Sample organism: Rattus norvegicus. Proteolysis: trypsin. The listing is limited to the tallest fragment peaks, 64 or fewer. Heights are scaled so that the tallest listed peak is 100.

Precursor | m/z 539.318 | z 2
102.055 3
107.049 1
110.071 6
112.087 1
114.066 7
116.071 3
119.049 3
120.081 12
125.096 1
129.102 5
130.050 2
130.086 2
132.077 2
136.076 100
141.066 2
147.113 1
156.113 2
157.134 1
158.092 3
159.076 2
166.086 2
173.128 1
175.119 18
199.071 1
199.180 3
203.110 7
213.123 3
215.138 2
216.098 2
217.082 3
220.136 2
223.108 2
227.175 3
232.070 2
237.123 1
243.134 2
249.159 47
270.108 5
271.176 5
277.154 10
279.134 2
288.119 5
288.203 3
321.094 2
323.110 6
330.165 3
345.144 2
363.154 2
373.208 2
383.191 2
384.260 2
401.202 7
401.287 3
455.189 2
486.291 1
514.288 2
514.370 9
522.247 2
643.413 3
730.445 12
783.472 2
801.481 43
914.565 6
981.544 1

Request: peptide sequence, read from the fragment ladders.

Precursor m/z = 539.318, charge = 2+, neutral mass = 1076.621 Da.

The y series is read from the C-terminus and starts from water plus a proton (19.018):
y1 175.119: +156.101 = R
y2 288.203: +113.084 = L/I
y3 401.287: +113.084 = L/I
y4 514.370: +113.083 = L/I
y5 643.413: +129.043 = E
y6 730.445: +87.032 = S
y7 801.481: +71.036 = A
y8 914.565: +113.084 = L/I
Final y -> MH+: 163.06 = Y

YLASEIIIR is the matched peptide, and its calculated mass is 1076.623 Da. Note that the steps do not separate L from I.

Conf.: almost certain, 99%
Ion assignments: Imm-E at 102.055 | Imm-R-NH3 at 112.087 | Imm-Y at 136.076 | int AS-H2O at 141.066 | y1-NH3 at 158.092 | int AS at 159.076 | y1 at 175.119 | int SE-H2O at 199.071 | int II-CO at 199.180 | int EI-CO at 215.138 | int SE at 217.082 | int II at 227.175 | int EI at 243.134 | a2 at 249.159 | int ASE-H2O at 270.108 | y2-NH3 at 271.176 | b2 at 277.154 | int ASE at 288.119 | y2 at 288.203 | int SEI at 330.165 | y3-NH3 at 384.260 | int LASE at 401.202 | y3 at 401.287 | y4 at 514.370 | y5 at 643.413 | y6 at 730.445 | y7-H2O at 783.472 | y7 at 801.481 | y8 at 914.565